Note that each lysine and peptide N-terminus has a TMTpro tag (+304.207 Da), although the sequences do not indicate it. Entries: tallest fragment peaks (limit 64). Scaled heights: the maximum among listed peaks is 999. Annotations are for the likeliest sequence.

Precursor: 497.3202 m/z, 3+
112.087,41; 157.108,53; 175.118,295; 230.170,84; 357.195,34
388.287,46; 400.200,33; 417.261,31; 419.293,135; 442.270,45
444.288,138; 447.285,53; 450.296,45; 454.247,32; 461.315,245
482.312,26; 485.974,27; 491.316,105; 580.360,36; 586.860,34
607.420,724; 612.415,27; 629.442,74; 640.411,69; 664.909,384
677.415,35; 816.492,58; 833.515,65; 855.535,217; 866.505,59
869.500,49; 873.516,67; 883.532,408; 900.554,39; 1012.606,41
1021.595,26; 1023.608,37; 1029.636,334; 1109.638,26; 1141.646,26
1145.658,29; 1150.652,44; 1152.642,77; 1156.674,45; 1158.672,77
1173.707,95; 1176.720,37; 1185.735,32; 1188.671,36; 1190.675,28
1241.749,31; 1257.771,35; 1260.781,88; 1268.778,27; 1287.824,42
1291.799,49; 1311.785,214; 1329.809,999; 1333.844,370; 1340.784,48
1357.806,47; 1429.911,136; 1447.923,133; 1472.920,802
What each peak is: {"y1": 175.118, "y2": 607.420, "y4": 833.515, "y4(2+)": 417.261, "y6": 1029.636, "b1": 461.315, "b5": 883.532, "b5(2+)": 442.270, "y1-18": 157.108, "y4-17": 816.492, "y6-17": 1012.606, "b3-17": 640.411, "b5-17": 866.505, "a3": 629.442, "a5": 855.535, "p-18(3+)": 491.316, "imm. R-17": 112.087}
Top hit: RPVPEKR 90%
Modified residues: only the fixed ones
Chemical formula: C54[13C]14H118N16[15N]4O16
Monoisotopic mass: 1488.9386 Da
Error: +0.1 ppm
Cleavages seen: 4 of 6
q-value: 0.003
Organism: Mus musculus
Measured neutral mass: 1488.939 Da

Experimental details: The sample under study is from Mus musculus. Sample conditions: strain: C57BL/6J; genotype: wild type; mixed in run: ages 6, 15, 24 and 30 months. The protease used was trypsin. Which instrument? Orbitrap Fusion Lumos.